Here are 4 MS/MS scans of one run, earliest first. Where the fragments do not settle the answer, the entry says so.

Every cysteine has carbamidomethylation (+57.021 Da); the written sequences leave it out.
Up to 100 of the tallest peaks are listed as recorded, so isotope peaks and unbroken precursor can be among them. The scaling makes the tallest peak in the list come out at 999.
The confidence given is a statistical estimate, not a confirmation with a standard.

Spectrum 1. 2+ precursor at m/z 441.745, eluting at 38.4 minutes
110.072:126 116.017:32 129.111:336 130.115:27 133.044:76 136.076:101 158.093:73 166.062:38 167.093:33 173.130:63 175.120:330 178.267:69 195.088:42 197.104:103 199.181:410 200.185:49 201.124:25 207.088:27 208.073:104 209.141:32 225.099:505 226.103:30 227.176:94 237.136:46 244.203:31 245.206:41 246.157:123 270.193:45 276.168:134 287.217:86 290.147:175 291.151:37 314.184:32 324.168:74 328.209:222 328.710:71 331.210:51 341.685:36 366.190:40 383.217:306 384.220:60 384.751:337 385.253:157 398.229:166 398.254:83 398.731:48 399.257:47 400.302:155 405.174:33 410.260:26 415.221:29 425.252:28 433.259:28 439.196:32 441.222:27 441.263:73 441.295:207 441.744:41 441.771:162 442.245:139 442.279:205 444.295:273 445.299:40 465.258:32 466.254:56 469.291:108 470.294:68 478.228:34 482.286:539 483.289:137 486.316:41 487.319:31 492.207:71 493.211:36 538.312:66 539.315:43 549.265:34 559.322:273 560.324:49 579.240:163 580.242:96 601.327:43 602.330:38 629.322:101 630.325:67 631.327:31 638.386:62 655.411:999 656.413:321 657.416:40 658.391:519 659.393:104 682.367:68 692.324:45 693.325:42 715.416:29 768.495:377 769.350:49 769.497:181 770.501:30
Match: SHVDLGVR, probability 95%
Protein: Probable mechanosensitive channel protein (RHE_CH02537, Q2K774) | Observed mass: 881.475 Da
Marked peaks:
- 110.072: immonium H
- 158.093: y1-NH3
- 175.120: y1
- 197.104: a2
- 207.088: b2-H2O
- 225.099: b2
- 226.103: b2 isotope
- 314.184: y3-NH3
- 324.168: b3
- 331.210: y3
- 398.229: y7++
- 398.731: y7++ isotope
- 439.196: b4
- 441.744: prec++
- 444.295: y4
- 445.299: y4 isotope
- 559.322: y5
- 560.324: y5 isotope
- 658.391: y6
- 659.393: y6 isotope

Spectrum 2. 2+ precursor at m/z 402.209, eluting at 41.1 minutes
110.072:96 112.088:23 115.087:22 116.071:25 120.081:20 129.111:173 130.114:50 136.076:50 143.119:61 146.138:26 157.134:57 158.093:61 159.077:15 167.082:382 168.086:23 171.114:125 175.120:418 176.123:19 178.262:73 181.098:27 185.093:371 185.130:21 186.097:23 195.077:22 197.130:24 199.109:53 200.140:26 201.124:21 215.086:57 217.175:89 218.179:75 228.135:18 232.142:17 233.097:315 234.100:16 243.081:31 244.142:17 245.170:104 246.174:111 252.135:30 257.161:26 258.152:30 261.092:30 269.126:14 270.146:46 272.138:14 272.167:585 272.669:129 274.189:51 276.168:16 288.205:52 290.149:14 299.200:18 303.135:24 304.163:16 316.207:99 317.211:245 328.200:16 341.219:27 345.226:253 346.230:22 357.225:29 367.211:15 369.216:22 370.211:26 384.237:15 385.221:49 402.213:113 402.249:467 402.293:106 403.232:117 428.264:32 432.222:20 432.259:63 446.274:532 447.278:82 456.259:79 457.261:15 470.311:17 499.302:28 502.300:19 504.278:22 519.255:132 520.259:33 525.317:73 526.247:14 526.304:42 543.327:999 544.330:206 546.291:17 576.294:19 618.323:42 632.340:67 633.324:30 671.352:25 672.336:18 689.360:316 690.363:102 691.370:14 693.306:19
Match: EMPTAVR, probability 90%
Protein: Ribonuclease R (rnr, Q2K9Q0) | Observed mass: 802.403 Da
Marked peaks:
- 112.088: immonium R-NH3
- 143.119: internal AV-CO
- 158.093: y1-NH3
- 171.114: internal AV
- 175.120: y1
- 176.123: y1 isotope
- 181.098: internal PT-H2O
- 199.109: internal PT
- 233.097: a2
- 234.100: a2 isotope
- 243.081: b2-H2O
- 252.135: internal PTA-H2O
- 257.161: y2-NH3
- 261.092: b2
- 270.146: internal PTA
- 272.167: y5++
- 272.669: y5++ isotope
- 274.189: y2
- 328.200: y3-NH3
- 345.226: y3
- 346.230: y3 isotope
- 369.216: internal PTAV
- 428.264: y4-H2O
- 446.274: y4
- 447.278: y4 isotope
- 525.317: y5-H2O
- 526.304: y5-NH3
- 543.327: y5
- 544.330: y5 isotope

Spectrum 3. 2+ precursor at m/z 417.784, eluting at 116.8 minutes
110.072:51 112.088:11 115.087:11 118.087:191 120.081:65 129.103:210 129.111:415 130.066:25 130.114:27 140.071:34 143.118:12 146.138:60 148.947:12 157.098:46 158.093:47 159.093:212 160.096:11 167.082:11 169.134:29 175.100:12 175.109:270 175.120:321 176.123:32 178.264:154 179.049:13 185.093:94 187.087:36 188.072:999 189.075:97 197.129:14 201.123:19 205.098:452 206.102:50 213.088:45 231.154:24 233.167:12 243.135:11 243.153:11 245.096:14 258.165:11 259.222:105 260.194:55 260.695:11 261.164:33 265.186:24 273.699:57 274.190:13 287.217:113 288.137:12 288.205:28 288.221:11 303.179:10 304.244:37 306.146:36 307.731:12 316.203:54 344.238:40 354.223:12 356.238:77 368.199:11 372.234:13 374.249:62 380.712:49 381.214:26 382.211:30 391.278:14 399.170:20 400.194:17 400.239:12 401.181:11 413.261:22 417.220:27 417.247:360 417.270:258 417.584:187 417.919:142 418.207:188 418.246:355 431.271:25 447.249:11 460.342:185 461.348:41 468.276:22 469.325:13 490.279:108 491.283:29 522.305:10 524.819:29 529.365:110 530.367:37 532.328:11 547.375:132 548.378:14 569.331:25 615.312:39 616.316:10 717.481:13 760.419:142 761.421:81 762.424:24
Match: unknown
Observed mass: 833.553 Da

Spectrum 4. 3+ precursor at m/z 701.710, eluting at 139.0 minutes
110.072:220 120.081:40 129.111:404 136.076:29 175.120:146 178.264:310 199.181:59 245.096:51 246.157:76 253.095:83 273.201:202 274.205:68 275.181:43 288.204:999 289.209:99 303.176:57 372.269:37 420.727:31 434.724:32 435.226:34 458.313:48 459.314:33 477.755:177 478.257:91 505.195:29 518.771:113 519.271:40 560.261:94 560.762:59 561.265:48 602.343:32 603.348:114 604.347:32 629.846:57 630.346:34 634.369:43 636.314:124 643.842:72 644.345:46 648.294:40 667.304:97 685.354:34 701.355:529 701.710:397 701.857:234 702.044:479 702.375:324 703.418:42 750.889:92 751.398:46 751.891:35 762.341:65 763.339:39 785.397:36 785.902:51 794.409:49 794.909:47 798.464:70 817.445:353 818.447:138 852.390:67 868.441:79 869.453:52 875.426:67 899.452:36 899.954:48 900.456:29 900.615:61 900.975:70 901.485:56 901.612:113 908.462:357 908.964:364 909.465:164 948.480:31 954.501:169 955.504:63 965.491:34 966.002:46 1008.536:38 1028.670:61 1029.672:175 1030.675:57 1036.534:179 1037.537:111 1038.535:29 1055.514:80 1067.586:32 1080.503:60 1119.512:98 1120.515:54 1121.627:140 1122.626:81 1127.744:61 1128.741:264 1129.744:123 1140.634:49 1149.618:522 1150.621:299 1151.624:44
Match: unknown
Observed mass: 2102.108 Da

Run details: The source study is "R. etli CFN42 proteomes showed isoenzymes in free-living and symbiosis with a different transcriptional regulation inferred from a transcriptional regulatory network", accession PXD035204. Species sampled: Rhizobium etli CFN 42. The protein sample was treated with trypsin for digestion. Note that the data were acquired on LTQ with HCD fragmentation.